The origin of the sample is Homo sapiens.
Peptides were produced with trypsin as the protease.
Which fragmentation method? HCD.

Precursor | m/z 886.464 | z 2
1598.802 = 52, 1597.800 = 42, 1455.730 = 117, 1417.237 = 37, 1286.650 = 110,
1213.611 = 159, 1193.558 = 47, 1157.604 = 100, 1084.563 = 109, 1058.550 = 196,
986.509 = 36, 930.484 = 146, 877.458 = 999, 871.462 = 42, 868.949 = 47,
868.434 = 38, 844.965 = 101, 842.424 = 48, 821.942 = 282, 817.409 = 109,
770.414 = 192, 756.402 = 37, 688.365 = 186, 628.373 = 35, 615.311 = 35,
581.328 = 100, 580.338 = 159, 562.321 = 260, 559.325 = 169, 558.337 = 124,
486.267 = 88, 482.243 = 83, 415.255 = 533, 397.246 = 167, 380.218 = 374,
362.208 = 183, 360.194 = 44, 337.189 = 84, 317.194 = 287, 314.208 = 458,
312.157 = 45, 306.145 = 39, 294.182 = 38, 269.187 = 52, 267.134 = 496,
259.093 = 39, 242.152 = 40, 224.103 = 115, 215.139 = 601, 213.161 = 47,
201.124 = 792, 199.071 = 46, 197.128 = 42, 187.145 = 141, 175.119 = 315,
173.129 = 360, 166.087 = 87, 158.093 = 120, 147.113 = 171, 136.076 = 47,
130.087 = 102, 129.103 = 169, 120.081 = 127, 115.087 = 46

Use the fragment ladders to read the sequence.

Precursor m/z = 886.464, charge = 2+, neutral mass = 1770.913 Da.

The y series is read from the C-terminus and starts from water plus a proton (19.018):
y1 175.119: +156.101 = R
y3 317.194: +142.075 = possibly A + A
y5 559.325: +242.131 = a gap (could be E + L/I, or K + N, in either order)
y6 688.365: +129.040 = E
y7 817.409: +129.044 = E
y8 930.484: +113.075 = L/I
y9 1058.550: +128.066 = Q
y10 1157.604: +99.054 = V
y11 1286.650: +129.046 = E
Remaining mass between the last y ion and MH+: 485.27 = a stretch of undetermined residues

b ladder as read from the N-terminus, with a proton (1.007) as the base:
b 486.267: +485.260 = a stretch of undetermined residues
b 615.311: +129.044 = E
b 842.424: +227.113 = a gap (could be L/I + N, or Q + V, in either order)
b 1084.563: +242.139 = a gap (could be E + L/I, or K + N, in either order)
b 1213.611: +129.048 = E
b 1455.730: +242.119 = a gap (could be E + L/I, or K + N, or N + Q, in either order)
b 1597.800: +142.070 = possibly A + A
From the last b ion up to MH+ less water: 156.11 = R

Sequence with mass gaps: (485.260 Da)EVQLEE(242.119 Da)(142.070 Da)R. Any L could be I.

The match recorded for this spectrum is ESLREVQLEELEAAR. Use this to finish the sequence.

485.260: ESLR, 485.260 by calculation
242.119: LE, 242.127 by calculation
142.070: AA, 142.074 by calculation
Calculated mass 1770.911 Da; observed 1770.913 Da.

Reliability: 99%
What each peak is: precursor-H2O++ at 877.458 | y1 at 175.119 | y3 at 317.194 | y14++ at 821.942 | y9 at 1058.550 | y6 at 688.365 | y5 at 559.325 | b10 at 1213.611 | y8 at 930.484 | y1-NH3 at 158.093 | b12 at 1455.730 | y11 at 1286.650 | y7 at 817.409 | b9 at 1084.563 | y10 at 1157.604 | b4 at 486.267 | b14 iso1 at 1598.802 | b7 at 842.424 | b2-H2O at 199.071 | b3-H2O at 312.157 | b14 at 1597.800 | b5 at 615.311